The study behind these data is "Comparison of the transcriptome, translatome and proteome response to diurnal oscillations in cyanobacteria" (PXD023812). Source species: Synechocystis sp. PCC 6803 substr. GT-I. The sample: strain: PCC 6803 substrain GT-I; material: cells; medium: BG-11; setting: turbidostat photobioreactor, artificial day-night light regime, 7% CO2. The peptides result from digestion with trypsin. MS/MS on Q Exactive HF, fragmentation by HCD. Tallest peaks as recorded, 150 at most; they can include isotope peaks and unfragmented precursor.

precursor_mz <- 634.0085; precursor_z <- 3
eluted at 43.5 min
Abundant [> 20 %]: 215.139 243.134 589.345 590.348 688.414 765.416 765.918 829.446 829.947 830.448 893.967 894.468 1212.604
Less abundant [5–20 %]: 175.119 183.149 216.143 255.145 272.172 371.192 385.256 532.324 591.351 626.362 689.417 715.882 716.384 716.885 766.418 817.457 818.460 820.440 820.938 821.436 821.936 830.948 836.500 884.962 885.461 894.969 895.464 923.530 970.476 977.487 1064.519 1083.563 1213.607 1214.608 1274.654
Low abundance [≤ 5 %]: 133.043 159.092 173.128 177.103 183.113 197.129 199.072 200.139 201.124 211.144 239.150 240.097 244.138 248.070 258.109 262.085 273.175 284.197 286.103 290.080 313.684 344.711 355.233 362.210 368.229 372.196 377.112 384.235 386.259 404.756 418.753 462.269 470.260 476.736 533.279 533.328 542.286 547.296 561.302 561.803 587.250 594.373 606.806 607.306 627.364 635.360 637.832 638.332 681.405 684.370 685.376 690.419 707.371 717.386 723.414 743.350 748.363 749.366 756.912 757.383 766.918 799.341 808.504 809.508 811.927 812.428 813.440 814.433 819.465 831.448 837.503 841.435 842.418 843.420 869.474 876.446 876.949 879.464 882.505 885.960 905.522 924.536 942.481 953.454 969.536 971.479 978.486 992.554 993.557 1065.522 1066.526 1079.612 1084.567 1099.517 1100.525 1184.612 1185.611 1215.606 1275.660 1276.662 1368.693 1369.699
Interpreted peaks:
y1: 175.119
y2: 272.172
y3: 385.256
y4: 532.324
y5: 589.345
y6: 688.414
y6^2: 344.711
y7: 817.457
y8: 977.487
y9: 1064.519
y11: 1274.654
y11^2: 637.832
y12^2: 715.882
y13^2: 765.416
y14^2: 829.446
y15^2: 893.967
b2: 243.134
b3: 371.192
b4: 470.260
b5: 626.362
b5^2: 313.684
b6: 723.414
b6^2: 362.210
b7: 836.500
b7^2: 418.753
b8: 923.530
b8^2: 462.269
b9: 1083.563
b9^2: 542.286
b10: 1212.604
b10^2: 606.806
b12: 1368.693
y2-NH3: 255.145
y3-NH3: 368.229
y12-NH3^2: 707.371
y14-H2O^2: 820.440
y14-NH3^2: 820.938
y15-H2O^2: 884.962
b8-H2O: 905.522
b9-H2O^2: 533.279
a2: 215.139
a7: 808.504
a10: 1184.612
internal IS-CO: 173.128
internal IS-H2O: 183.113
internal PI-CO: 183.149
internal IS: 201.124
internal PI: 211.144
internal EQ-H2O: 240.097
internal SC[Carbamidomethyl]: 248.070
internal EQ: 258.109
internal C[Carbamidomethyl]E-CO: 262.085
internal C[Carbamidomethyl]E: 290.080
internal SC[Carbamidomethyl]E: 377.112
internal QVR: 384.235
internal PISC[Carbamidomethyl]E: 587.250
immonium C(cam): 133.043
a2 isotope: 216.143
b2 isotope: 244.138
y2 isotope: 273.175
b3 isotope: 372.196
y3 isotope: 386.259
y4 isotope: 533.328
y5 isotope: 590.348
y5 2nd isotope: 591.351
b10^2 isotope: 607.306
b5 isotope: 627.364
y11^2 isotope: 638.332
y6 isotope: 689.417
y6 2nd isotope: 690.419
y12^2 isotope: 716.384
y12^2 2nd isotope: 716.885
y12^2 3rd isotope: 717.386
y13^2 isotope: 765.918
y13^2 2nd isotope: 766.418
y13^2 3rd isotope: 766.918
a7 isotope: 809.508
y7 isotope: 818.460
y7 2nd isotope: 819.465
y14-NH3^2 isotope: 821.436
y14-NH3^2 2nd isotope: 821.936
y14^2 isotope: 829.947
y14^2 2nd isotope: 830.448
y14^2 3rd isotope: 830.948
b7 isotope: 837.503
y15-H2O^2 isotope: 885.461
y15-H2O^2 2nd isotope: 885.960
y15^2 isotope: 894.468
y15^2 2nd isotope: 894.969
y15^2 3rd isotope: 895.464
b8 isotope: 924.536
y8 isotope: 978.486
y9 isotope: 1065.522
y9 2nd isotope: 1066.526
b9 isotope: 1084.567
a10 isotope: 1185.611
b10 isotope: 1213.607
b10 2nd isotope: 1214.608
b10 3rd isotope: 1215.606
y11 isotope: 1275.660
y11 2nd isotope: 1276.662
b12 isotope: 1369.699
Sequence: LEQVRPISC[Carbamidomethyl]EVGFLPR (almost certain, 99%)
Modified residues: carbamidomethylation on C9; Chemical formula: C84H138N24O24S; Error: +0.0 ppm; Share of listed intensity explained: 91%; Bond coverage: 15 of 15; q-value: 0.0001; Protein: Polyribonucleotide nucleotidyltransferase (pnp, P72659); Protein's organism: Synechocystis sp.; Precursor neutral mass: 1899.004 Da